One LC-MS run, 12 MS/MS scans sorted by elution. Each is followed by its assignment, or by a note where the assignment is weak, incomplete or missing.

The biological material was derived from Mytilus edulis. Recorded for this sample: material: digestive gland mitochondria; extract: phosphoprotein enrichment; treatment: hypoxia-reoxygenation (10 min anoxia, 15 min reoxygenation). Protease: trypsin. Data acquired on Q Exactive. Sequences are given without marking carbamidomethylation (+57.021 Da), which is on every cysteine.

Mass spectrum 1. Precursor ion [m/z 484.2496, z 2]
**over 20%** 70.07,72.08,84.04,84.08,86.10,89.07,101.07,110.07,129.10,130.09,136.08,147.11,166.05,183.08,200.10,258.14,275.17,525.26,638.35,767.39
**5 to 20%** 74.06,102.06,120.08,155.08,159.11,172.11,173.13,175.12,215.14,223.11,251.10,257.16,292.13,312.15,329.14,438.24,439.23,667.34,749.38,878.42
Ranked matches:
  AQELSYQK via the M+1 peak	high
Matched peaks:
- Imm-L/I, 86.10
- y1-H2O, 129.10
- b2, 200.10
- Imm-K-NH3, 84.08
- b2-NH3, 183.08
- Imm-Y, 136.08
- y6, 767.39
- y1, 147.11
- y4, 525.26
- y2-NH3, 258.14
- y1-NH3, 130.09
- Imm-E-H2O, 84.04
- Imm-Q, 101.07
- y5, 638.35
- y2, 275.17
- y3, 438.24
- int(YQ), 292.13
- Imm-E, 102.06
- y2-H2O, 257.16
- b3, 329.14
- int(SY-CO), 223.11
- y7-NH3, 878.42
- int(SY), 251.10
- a2, 172.11
- y6-H2O, 749.38

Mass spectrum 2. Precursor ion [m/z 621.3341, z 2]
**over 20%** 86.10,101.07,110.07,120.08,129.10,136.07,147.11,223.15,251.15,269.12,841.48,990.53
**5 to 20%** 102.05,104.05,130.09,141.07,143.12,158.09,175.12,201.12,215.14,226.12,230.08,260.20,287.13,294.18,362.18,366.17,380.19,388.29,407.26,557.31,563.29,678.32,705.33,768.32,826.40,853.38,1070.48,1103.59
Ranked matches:
  HLEINMDKLK via the M+1 peak	fairly high
Matched peaks:
- y1-H2O, 129.10
- Imm-H, 110.07
- Imm-L/I, 86.10
- b2, 251.15
- a2, 223.15
- y1, 147.11
- y8, 990.53
- y1-NH3, 130.09
- b7, 853.38
- b3-H2O, 362.18
- y2, 260.20
- b3, 380.19
- Imm-E, 102.05
- Imm-M, 104.05
- y3, 388.29

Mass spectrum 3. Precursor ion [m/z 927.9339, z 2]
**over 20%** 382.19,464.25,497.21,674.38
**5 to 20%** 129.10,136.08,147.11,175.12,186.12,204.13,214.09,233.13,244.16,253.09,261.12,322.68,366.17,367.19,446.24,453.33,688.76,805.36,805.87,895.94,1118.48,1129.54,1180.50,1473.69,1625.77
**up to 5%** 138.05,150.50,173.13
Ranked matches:
  MIHDLDGTCHPIPYGK via the M+1 peak	high
Matched peaks:
- y4, 464.25
- b3, 382.19
- b4, 497.21
- y6, 674.38
- y2, 204.13
- int(HD), 253.09
- y14++ isotope, 805.87
- y1-H2O, 129.10
- y14++, 805.36
- int(IHD), 366.17
- y10, 1129.54
- y4-H2O, 446.24
- int(PY), 261.12
- y3, 367.19
- int(PY-CO), 233.13
- y1, 147.11
- y2-H2O, 186.12
- Imm-Y, 136.08

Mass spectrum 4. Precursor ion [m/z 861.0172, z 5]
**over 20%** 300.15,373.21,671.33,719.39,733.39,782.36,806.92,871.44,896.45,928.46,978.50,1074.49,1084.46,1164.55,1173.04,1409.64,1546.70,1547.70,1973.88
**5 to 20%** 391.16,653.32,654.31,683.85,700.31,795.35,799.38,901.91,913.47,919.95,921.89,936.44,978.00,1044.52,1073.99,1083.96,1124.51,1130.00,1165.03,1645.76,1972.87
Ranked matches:
  KGIENEPQKVEGGVFENVPTSEEGVVHSYDAQEETLPEK via the M+2 peak	fairly high
Matched peaks:
- y3, 373.21
- y21++, 1173.04
- b17++, 928.46
- b14++, 733.39
- b6, 671.33
- b16++, 871.44
- b8, 896.45
- b15++, 806.92
- y13 isotope, 1547.70
- b18++ isotope, 978.50
- y13, 1546.70
- y21+++, 782.36
- y12, 1409.64
- y19++ isotope, 1074.49
- int(GIE), 300.15
- int(FEN), 391.16
- y14, 1645.76
- y20++, 1124.51
- y9, 1044.52
- b6-NH3, 654.31
- b18++, 978.00
- b17-NH3++, 919.95
- b6-H2O, 653.32
- y19++, 1073.99
- b13++, 683.85

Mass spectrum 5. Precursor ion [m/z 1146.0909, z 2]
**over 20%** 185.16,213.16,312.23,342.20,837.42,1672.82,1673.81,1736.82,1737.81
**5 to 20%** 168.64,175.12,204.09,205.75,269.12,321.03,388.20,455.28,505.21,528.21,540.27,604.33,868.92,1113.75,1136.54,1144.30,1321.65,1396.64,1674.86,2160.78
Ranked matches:
  VIVIEPGNFGGATGM(+15.99)LNEQSLK via the M+1 peak	fairly high
Matched peaks:
- b2, 213.16
- y17-CH4SO isotope, 1673.81
- b3, 312.23
- a2, 185.16
- y17, 1736.82
- int(VIE), 342.20
- y17-CH4SO, 1672.82
- y13, 1321.65
- y17++, 868.92
- int(IVIE), 455.28
- y10, 1136.54
- int(PGN), 269.12
- y5, 604.33

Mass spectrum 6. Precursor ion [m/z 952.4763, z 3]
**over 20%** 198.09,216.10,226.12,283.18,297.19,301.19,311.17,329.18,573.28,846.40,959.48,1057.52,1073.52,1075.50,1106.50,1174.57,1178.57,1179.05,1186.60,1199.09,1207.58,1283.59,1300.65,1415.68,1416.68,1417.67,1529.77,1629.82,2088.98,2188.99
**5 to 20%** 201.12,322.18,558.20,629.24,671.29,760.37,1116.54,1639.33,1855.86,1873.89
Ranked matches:
  AGSIIGPAVSENETIDNLNLSWNHFR via the M+1 peak	fairly high
  AGSIIGPAVSEN(+0.98)ETIDNLNLSWNHFR	very low
Matched peaks under the best match:
- y6, 846.40
- y11 isotope, 1416.68
- y11, 1415.68
- y8, 1073.52
- y10, 1300.65
- y7, 959.48
- y4, 573.28
- b4-H2O, 311.17
- b4, 329.18
- a4, 301.19
- int(GPA), 226.12
- y13, 1629.82
- b3-H2O, 198.09
- b13-H2O, 1207.58
- b3, 216.10
- y20++, 1178.57
- y17, 2088.98
- y9, 1186.60
- y15-NH3, 1855.86
- y2, 322.18
- int(SI), 201.12

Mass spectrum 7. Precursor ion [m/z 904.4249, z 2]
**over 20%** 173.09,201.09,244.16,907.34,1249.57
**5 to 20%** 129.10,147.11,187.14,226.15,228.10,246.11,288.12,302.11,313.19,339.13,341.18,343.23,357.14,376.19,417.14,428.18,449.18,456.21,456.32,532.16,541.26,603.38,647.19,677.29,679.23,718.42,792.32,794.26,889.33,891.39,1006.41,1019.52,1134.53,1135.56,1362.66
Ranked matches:
  AESGTLDDDWDFLVPK	medium
Matched peaks:
- y2, 244.16
- y10, 1249.57
- b2, 201.09
- a2, 173.09
- y3, 343.23
- y2-H2O, 226.15
- y11, 1362.66
- y1, 147.11
- int(SGT), 246.11
- int(SGT-H2O), 228.10
- y5, 603.38
- y1-H2O, 129.10
- b5-H2O, 428.18
- int(DDDW), 532.16
- int(DFL), 376.19
- y8, 1019.52
- int(DDW), 417.14
- int(WDF), 449.18
- y6, 718.42
- int(DW), 302.11
- y4, 456.32
- b3, 288.12
- b6-H2O, 541.26

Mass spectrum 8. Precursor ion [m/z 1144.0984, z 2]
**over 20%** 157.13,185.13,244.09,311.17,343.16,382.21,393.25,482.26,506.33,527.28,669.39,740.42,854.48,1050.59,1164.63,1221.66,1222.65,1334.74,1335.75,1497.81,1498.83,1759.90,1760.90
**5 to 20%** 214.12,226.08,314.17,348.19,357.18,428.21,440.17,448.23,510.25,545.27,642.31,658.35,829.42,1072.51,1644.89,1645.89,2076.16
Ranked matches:
  ALENVDFYLGNPVNAYLFVK via the M+1 peak	high
Matched peaks:
- y9, 1050.59
- y11, 1221.66
- y12 isotope, 1335.75
- y12, 1334.74
- y13 isotope, 1498.83
- y4, 506.33
- y15 isotope, 1760.90
- y13, 1497.81
- y7, 854.48
- y6, 740.42
- y3, 393.25
- y15, 1759.90
- y5, 669.39
- b2, 185.13
- int(EN), 244.09
- y10, 1164.63
- b5, 527.28
- a2, 157.13
- int(NPV), 311.17
- int(LGNP), 382.21
- int(ENV), 343.16
- b4, 428.21
- int(EN-H2O), 226.08
- int(PVNAY), 545.27
- y14 isotope, 1645.89
- b3, 314.17
- int(NV), 214.12
- int(PVNAYL), 658.35
- b5-NH3, 510.25
- y14, 1644.89
- int(LEN), 357.18
- int(AYL), 348.19
- b6, 642.31

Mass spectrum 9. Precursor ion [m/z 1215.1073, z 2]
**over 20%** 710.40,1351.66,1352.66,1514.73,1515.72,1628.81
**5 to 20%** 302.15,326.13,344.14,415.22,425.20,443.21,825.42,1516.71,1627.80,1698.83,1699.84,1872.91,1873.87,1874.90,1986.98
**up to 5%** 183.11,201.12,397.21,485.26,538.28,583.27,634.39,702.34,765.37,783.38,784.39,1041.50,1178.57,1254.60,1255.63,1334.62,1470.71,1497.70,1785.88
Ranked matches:
  EVDVLSSALYPNVTDDFLQFR via the M+1 peak	high
Matched peaks:
- y11 isotope, 1352.66
- y11, 1351.66
- y12 isotope, 1515.72
- y12, 1514.73
- y5, 710.40
- y13 isotope, 1628.81
- y6, 825.42
- y13, 1627.80
- b3, 344.14
- y14 isotope, 1699.84
- y16, 1872.91
- b3-H2O, 326.13
- a4, 415.22
- y14, 1698.83
- b4, 443.21
- b4-H2O, 425.20
- y8, 1041.50
- y10, 1254.60
- y11-NH3, 1334.62
- y15, 1785.88
- b5-H2O, 538.28
- y12-NH3, 1497.70
- a2, 201.12

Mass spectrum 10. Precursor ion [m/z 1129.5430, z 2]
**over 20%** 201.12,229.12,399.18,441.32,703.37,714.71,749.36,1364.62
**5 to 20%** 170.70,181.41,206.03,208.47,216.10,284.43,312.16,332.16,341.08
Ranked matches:
  DLTSWINSM(+15.99)MTLVSSDELAK via the M+1 peak	very low
  DLTSWINSMM(+15.99)TLVSSDELAK via the M+1 peak	very low
Matched peaks under the best match:
- y7, 749.36
- b4-H2O, 399.18
- b2, 229.12
- a2, 201.12
- b3-H2O, 312.16

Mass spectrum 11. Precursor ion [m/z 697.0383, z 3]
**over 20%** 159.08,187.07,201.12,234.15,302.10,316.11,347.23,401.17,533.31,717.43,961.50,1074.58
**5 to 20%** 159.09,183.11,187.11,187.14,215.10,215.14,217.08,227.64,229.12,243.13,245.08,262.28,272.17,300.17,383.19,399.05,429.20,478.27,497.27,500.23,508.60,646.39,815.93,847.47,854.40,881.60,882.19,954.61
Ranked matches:
  DADVVTLEGIIDEAIWLSK via the M+2 peak	high
Matched peaks:
- b3, 302.10
- y4, 533.31
- y8, 961.50
- b4, 401.17
- b2, 187.07
- y9, 1074.58
- a2, 159.08
- int(DEA), 316.11
- y6, 717.43
- y3, 347.23
- int(VT), 201.12
- y2, 234.15
- Imm-W, 159.09
- b5, 500.23
- int(IDEA), 429.20
- int(TL-CO), 187.14
- int(ID), 229.12
- y5, 646.39
- int(LE), 243.13
- int(DV-CO), 187.11
- int(DE), 245.08
- int(TL), 215.14
- int(DE-CO), 217.08
- int(VT-H2O), 183.11
- int(DV), 215.10

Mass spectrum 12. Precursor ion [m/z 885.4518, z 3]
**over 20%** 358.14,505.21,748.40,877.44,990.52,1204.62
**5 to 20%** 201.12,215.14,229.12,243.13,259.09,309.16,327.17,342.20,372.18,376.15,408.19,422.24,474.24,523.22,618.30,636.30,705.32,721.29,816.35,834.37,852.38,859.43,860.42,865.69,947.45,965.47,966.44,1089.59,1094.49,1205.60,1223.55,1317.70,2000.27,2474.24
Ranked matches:
  EVM(+15.99)FLSEIEEILDVIEPTQFQK via the M+1 peak	high
Matched peaks:
- y6, 748.40
- b3-H2O, 358.14
- y7, 877.44
- y8, 990.52
- b4-H2O, 505.21
- y10, 1204.62
- b5-H2O, 618.30
- b5, 636.30
- b7, 852.38
- b10, 1223.55
- y7-H2O, 859.43
- y3, 422.24
- y11, 1317.70
- b8, 965.47
- b3, 376.15
- b4, 523.22
- int(EE), 259.09
- int(EI), 243.13
- b2, 229.12
- y7-NH3, 860.42
- int(EIE), 372.18
- b7-H2O, 834.37
- b6-H2O, 705.32
- int(PTQ-H2O), 309.16
- int(PTQ), 327.17
- int(PTQF), 474.24
- int(ILD), 342.20
- a2, 201.12
- b8-H2O, 947.45
- int(EI-CO), 215.14
- y9, 1089.59